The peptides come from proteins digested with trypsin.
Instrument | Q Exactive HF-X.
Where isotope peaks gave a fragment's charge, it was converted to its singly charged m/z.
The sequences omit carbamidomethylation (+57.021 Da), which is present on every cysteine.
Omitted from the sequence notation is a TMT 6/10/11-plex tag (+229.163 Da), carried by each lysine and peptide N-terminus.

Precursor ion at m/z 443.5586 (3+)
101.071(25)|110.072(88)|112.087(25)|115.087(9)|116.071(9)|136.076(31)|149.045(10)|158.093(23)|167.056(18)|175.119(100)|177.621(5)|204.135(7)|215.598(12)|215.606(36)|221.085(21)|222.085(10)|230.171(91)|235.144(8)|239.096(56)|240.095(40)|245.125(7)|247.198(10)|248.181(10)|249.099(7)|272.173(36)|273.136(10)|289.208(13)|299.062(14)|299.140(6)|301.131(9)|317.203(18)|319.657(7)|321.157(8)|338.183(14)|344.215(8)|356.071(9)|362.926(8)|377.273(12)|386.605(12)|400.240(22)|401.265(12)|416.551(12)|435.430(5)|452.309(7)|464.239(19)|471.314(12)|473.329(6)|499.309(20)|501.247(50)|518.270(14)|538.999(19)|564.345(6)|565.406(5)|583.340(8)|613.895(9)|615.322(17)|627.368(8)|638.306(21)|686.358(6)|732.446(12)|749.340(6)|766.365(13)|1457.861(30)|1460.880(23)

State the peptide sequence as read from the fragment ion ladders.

Neutral precursor mass: 1327.654 Da, from m/z 443.5586 at charge 3+.

Beginning at water plus a proton (19.018), read the y ions from the C-terminus:
y1 175.119: +156.101 = R
y2 338.183: +163.064 = Y
y3 501.247: +163.064 = Y
y4 638.306: +137.059 = H
y5 766.365: +128.059 = Q
Spacing between the final y ion and MH+: 562.30 = maybe F + W, or M(+15.99) + W, after taking off the terminal +229.16; order not shown

The b ladder begins at 1.007 (a proton) and is read from the N-terminus:
b1 317.203: +316.196 = S with the terminal +229.16
b2 464.239: +147.036 = M(+15.99)

Across the two ladders, b 464.239 to the complement of y 766.365: 99.06 = V

We match the spectrum to SM[Oxidation]VQHYYR, calculated mass 1327.655 Da.

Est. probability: 0.99
Fragment assignments: imm(Q) (101.071), imm(H) (110.072), imm(R-NH3) (112.087), imm(Y) (136.076), y1-NH3 (158.093), y1 (175.119), whole tag (230.171), a1 (289.208), b1 (317.203), y4²⁺ (319.657), y2-NH3 (321.157), y2 (338.183), b2-CH4SO (400.240), b2 (464.239), b3-CH4SO (499.309), y3 (501.247), b4-CH4SO (627.368), y4 (638.306), y5-NH3 (749.340), y5 (766.365)